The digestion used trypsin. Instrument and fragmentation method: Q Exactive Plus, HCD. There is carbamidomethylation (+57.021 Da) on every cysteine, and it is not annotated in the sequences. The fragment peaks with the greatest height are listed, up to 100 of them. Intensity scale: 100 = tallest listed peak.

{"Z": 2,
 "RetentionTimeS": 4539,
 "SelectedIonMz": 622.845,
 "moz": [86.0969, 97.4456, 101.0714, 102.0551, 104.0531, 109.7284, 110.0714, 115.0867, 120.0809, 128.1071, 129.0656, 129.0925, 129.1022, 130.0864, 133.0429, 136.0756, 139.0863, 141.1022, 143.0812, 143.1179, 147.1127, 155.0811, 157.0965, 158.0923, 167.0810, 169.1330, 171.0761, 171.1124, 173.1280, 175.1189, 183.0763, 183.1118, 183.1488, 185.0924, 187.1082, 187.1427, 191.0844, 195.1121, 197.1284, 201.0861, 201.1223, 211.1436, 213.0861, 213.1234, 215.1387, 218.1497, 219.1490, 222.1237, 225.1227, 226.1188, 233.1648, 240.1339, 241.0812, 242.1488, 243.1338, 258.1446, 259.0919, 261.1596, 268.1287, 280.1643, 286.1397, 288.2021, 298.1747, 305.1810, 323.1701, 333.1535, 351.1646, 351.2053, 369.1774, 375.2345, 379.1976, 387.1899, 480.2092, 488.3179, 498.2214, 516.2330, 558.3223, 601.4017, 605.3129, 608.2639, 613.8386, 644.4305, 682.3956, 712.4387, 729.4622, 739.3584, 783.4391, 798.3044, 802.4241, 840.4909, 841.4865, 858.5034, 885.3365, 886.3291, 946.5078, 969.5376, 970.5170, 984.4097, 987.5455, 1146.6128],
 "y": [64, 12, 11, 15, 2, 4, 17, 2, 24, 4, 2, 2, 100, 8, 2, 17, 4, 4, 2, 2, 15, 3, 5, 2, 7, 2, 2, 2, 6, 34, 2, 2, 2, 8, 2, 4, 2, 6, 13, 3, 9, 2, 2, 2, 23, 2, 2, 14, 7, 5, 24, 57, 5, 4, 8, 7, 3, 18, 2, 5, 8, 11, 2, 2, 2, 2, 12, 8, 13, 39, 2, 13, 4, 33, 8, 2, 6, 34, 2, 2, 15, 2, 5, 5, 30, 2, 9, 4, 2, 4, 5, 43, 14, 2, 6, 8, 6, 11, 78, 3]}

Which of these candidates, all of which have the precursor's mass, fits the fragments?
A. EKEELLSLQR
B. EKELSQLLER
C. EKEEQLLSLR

Choice C, EKEEQLLSLR.

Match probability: 0.99
Fragment matches: 175.1189 (y1) | 288.2021 (y2) | 375.2345 (y3) | 488.3179 (y4) | 601.4017 (y5) | 729.4622 (y6) | 858.5034 (y7) | 987.5455 (y8) | 558.3223 (y9 2+) | 258.1446 (b2) | 387.1899 (b3) | 516.2330 (b4) | 158.0923 (y1-NH3) | 712.4387 (y6-NH3) | 840.4909 (y7-H2O) | 969.5376 (y8-H2O) | 970.5170 (y8-NH3) | 240.1339 (b2-H2O) | 369.1774 (b3-H2O) | 498.2214 (b4-H2O) | 739.3584 (b6-H2O) | 102.0551 (a1) | 613.8386 (prec-H2O 2+) | 173.1280 (internal-LS-CO) | 183.1118 (internal-LS-H2O) | 201.1223 (internal-LS) | 241.0812 (internal-EE-H2O) | 242.1488 (internal-QL) | 259.0919 (internal-EE) | 86.0969 (Imm-L/I) | 101.0714 (Imm-Q)